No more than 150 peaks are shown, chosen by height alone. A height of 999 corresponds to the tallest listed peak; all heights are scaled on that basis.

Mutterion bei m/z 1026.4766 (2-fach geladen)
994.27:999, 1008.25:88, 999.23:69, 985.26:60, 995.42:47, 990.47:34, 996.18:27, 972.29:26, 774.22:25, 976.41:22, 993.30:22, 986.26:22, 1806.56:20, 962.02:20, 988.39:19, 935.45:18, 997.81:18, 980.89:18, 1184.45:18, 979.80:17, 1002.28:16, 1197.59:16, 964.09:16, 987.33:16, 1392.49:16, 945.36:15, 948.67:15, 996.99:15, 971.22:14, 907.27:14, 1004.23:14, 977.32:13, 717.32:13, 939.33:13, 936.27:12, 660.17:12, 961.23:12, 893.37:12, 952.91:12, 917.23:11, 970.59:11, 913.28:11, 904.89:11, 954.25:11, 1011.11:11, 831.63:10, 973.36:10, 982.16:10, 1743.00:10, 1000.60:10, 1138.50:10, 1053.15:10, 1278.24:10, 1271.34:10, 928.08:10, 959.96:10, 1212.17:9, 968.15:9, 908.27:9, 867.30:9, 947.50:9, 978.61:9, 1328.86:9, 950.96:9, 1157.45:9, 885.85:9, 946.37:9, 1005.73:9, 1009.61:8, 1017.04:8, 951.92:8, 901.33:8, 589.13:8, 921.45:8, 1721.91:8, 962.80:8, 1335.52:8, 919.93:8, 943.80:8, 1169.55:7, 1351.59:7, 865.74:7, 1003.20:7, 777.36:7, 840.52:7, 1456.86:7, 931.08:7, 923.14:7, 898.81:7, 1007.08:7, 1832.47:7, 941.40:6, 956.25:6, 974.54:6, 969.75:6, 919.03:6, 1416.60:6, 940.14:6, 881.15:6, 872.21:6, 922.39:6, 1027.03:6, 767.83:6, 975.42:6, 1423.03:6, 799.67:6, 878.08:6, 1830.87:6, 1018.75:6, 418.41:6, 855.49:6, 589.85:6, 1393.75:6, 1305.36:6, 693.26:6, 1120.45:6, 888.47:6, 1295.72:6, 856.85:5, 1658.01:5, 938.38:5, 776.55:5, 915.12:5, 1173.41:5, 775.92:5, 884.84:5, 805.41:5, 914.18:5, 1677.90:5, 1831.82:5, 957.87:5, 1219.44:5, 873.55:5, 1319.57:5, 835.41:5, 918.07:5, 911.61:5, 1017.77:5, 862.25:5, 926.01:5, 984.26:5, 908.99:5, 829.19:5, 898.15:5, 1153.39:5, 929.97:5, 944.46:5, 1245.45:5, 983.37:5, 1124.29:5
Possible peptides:
* [TMT6plex]-TSGGGAGGPGAGGVM[Oxidation]GC[Carbamidomethyl]TEAR, 90%
Chemical formula: C77[13C]4H135N26[15N]O31S2
Intensity explained: 5%
Bond coverage: 3 of 20
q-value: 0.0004
Organism: Homo sapiens
Precursor neutral mass: 2050.939 Da
Explained peaks:
999.23	b11+
996.18	y9+
774.22	b8+
996.99	y9+ iso1

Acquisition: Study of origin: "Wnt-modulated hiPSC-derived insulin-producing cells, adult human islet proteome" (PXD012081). Biological source: Homo sapiens. The sample: run type: fraction series; material: hiPSC-derived pancreatic endocrine cells and adult pancreatic islets (mixed in TMT pool); extract: basic pH reversed-phase peptide fraction. Digestion: trypsin. Fragmentation was carried out by CID, with Orbitrap Fusion as the instrument. Fragments were measured at unit resolution, so match them within 0.5 m/z.